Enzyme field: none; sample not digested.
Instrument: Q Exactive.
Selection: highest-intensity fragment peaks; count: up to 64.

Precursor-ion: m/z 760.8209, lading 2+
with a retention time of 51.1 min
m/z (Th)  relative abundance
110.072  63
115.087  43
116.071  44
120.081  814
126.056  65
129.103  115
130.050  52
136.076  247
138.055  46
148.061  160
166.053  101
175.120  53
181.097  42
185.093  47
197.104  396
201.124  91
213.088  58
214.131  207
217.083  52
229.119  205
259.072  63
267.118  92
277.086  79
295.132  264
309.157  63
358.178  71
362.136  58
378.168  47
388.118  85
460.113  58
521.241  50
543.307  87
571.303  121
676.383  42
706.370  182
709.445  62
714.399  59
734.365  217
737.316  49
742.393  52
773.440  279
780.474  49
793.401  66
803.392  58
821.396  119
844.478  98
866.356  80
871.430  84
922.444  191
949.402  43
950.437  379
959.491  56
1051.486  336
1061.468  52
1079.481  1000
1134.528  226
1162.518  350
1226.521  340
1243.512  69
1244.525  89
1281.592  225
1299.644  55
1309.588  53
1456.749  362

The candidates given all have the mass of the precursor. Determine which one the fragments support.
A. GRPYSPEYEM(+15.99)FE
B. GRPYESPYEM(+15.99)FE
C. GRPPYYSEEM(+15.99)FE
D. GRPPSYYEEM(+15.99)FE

Candidate C: GRPPYYSEEM(+15.99)FE.

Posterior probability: 99%
Fragment assignments:
  148.061 y1
  295.132 y2
  214.131 b2
  571.303 b5
  734.365 b6
  821.396 b7
  950.437 b8
  1079.481 b9
  1226.521 b10
  130.050 y1-18
  378.168 y3-64
  1243.512 y10-64
  197.104 b2-17
  803.392 b7-18
  1061.468 b9-18
  1162.518 b10-64
  1309.588 b11-64
  543.307 a5
  706.370 a6
  793.401 a7
  922.444 a8
  1051.486 a9
  217.083 internal SE
  277.086 internal EM(+15.99)
  358.178 internal PPY
  521.241 internal PPYY
  737.316 internal PPYYSE
  120.081 F immonium
  136.076 Y immonium
  1244.525 y10-64 iso1